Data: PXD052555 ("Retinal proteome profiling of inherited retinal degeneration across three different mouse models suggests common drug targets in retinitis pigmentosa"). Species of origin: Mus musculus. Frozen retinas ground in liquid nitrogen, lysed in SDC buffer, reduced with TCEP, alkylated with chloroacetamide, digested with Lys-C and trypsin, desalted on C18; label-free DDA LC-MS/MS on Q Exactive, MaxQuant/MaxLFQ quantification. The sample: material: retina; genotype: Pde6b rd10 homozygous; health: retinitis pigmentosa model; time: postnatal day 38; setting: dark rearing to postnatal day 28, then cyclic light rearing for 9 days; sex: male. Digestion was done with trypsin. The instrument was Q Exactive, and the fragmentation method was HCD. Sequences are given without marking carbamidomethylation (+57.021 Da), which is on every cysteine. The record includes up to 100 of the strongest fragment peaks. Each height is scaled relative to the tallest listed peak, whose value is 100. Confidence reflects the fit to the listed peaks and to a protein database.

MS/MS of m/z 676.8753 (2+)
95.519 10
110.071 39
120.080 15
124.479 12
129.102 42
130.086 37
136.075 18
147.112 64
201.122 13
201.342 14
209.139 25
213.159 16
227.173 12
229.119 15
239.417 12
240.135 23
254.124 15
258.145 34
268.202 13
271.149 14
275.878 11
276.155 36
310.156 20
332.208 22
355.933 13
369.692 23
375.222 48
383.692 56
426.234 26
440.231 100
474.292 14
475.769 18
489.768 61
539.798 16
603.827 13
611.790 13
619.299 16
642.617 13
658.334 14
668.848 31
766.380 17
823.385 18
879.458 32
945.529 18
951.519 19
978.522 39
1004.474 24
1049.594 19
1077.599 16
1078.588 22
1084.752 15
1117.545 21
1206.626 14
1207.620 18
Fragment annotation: 110.071 is imm H, 120.080 is imm F, 129.102 is y(1)-H2O, 130.086 is y(1)-NH3, 147.112 is y(1), 201.122 is VE-CO internal, 213.159 is LV internal, 229.119 is VE internal, 254.124 is b(2)-NH3, 258.145 is y(2)-H2O, 271.149 is b(2), 276.155 is y(2), 310.156 is b(5)(2+), 375.222 is y(3), 383.692 is b(6)(2+), 440.231 is b(7)(2+), 474.292 is y(4), 489.768 is b(8)(2+), 603.827 is b(10)(2+), 619.299 is b(5), 766.380 is b(6), 879.458 is b(7), 945.529 is y(8), 978.522 is b(8), 1049.594 is a(9), 1077.599 is b(9), 1206.626 is b(10), 1207.620 is b(10)+i
ID: NRHPNFLVVEK (near certain, 99%)
Mods: none | Monoisotopic mass: 1351.7361 Da | Precursor mass error: -0.0 ppm | Explained intensity: 65% | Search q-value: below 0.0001 | Source protein: V-type proton ATPase subunit F (Atp6v1f, Q9D1K2) | Taxon: Mus musculus | Precursor neutral mass: 1351.736 Da | Residues whose order the peaks leave open: N1-R2, P4-N5